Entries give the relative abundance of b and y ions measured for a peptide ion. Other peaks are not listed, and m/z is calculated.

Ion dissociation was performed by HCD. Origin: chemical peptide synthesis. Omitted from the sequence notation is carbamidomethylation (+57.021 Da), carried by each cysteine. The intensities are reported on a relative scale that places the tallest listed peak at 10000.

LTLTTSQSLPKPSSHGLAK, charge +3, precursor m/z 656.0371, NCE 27
  147.11=420 [y1]
  215.14=4175 [b2]
  218.15=192 [y2]
  328.22=116 [b3]
  388.26=136 [y4]
  398.72=141 [y8^2]
  429.27=439 [b4]
  511.29=502 [y10^2]
  567.84=114 [y11^2]
  611.35=270 [y12^2]
  612.35=721 [y6]
  675.38=492 [y13^2]
  718.90=1801 [y14^2]
  769.42=4683 [y15^2]
  796.43=1044 [y8]
  819.94=8843 [y16^2]
  876.49=10000 [y17^2]
  927.01=3069 [y18^2]
  1021.58=1265 [y10]
  1134.66=117 [y11]
  1221.69=131 [y12]

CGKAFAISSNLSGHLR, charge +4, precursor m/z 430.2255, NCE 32
  175.12=1699 [y1]
  213.13=169 [y3^2]
  218.06=282 [b2]
  241.65=120 [y4^2]
  282.63=136 [b5^2]
  285.16=269 [y5^2]
  288.20=1344 [y2]
  318.15=160 [b6^2]
  341.70=580 [y6^2]
  346.15=563 [b3]
  398.72=897 [y7^2]
  417.19=1028 [b4]
  425.26=815 [y3]
  442.24=1505 [y8^2]
  482.28=3955 [y4]
  485.76=2068 [y9^2]
  564.26=1049 [b5]
  569.32=10000 [y5]
  635.30=5444 [b6]
  682.40=2634 [y6]
  748.38=468 [b7]
  779.43=676 [y15^2]
  796.44=1788 [y7]
  883.47=984 [y8]
  970.51=1042 [y9]

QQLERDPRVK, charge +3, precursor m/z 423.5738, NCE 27
  147.11=198 [y1]
  246.18=92 [y2]
  250.17=10000 [y4^2]
  257.12=104 [b2]
  307.68=17 [y5^2]
  328.18=104 [b5^2]
  370.21=17 [b3]
  385.69=26 [b6^2]
  385.74=326 [y6^2]
  402.28=183 [y3]
  450.26=503 [y7^2]
  499.34=2335 [y4]
  506.80=1230 [y8^2]
  512.27=34 [b8^2]
  561.80=130 [b9^2]
  570.83=332 [y9^2]
  614.36=27 [y5]
  655.35=24 [b5]
  770.38=501 [b6]

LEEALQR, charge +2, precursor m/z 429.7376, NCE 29
  175.12=1086 [y1]
  243.13=2803 [b2]
  303.18=958 [y2]
  372.18=257 [b3]
  416.26=1058 [y3]
  443.21=112 [b4]
  487.30=2922 [y4]
  616.34=10000 [y5]
  745.38=4575 [y6]

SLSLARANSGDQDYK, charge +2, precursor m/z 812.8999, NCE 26
  147.11=1875 [y1]
  201.12=494 [b2]
  288.16=452 [b3]
  310.18=9746 [y2]
  425.20=984 [y3]
  553.26=3159 [y4]
  600.80=213 [b12^2]
  612.78=342 [y11^2]
  628.38=367 [b6]
  658.32=899 [b13^2]
  668.29=345 [y5]
  699.41=502 [b7]
  712.84=1285 [y13^2]
  725.31=337 [y6]
  739.85=248 [b14^2]
  812.34=3892 [y7]
  900.49=623 [b9]
  926.39=470 [y8]
  997.42=339 [y9]
  1072.54=4321 [b11]
  1153.52=252 [y10]
  1200.60=943 [b12]
  1224.56=325 [y11]
  1315.62=10000 [b13]
  1424.68=314 [y13]
  1478.69=2200 [b14]

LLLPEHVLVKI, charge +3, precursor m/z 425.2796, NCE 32
  132.10=3120 [y1]
  227.18=7329 [b2]
  260.20=6606 [y2]
  354.74=1763 [y6^2]
  359.27=1113 [y3]
  419.26=489 [y7^2]
  467.79=10000 [y8^2]
  472.35=1420 [y4]
  524.33=1934 [y9^2]
  708.48=2233 [y6]
  802.48=352 [b7]
  837.52=1609 [y7]
  934.57=3762 [y8]

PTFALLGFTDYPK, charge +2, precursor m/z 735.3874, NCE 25
  147.11=1636 [y1]
  199.11=3066 [b2]
  244.17=1921 [y2]
  346.18=1578 [b3]
  417.21=5044 [b4]
  530.30=4309 [b5]
  623.30=1542 [y5]
  636.34=1752 [y11^2]
  643.38=3333 [b6]
  770.37=1974 [y6]
  827.39=10000 [y7]
  940.48=6426 [y8]
  1053.56=2925 [y9]
  1124.60=2056 [y10]
  1271.67=3601 [y11]

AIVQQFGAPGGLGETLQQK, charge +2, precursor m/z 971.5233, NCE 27
  147.11=173 [y1]
  185.13=1099 [b2]
  275.17=385 [y2]
  284.20=685 [b3]
  403.23=377 [y3]
  412.26=724 [b4]
  516.31=343 [y4]
  540.31=1142 [b5]
  564.31=496 [y11^2]
  599.82=87 [y12^2]
  617.36=733 [y5]
  687.38=1134 [b6]
  701.87=67 [y14^2]
  744.40=428 [b7]
  746.40=149 [y6]
  765.90=220 [y15^2]
  803.43=991 [y7]
  815.44=1776 [b8]
  829.93=461 [y16^2]
  879.46=180 [y17^2]
  912.49=83 [b9]
  916.51=294 [y8]
  973.53=425 [y9]
  1030.55=415 [y10]
  1127.61=10000 [y11]
  1139.62=129 [b12]
  1198.64=1011 [y12]
  1255.66=3391 [y13]
  1325.68=49 [b14]
  1402.73=2335 [y14]
  1530.79=670 [y15]
  1539.82=68 [b16]
  1658.85=155 [y16]
  1757.92=53 [y17]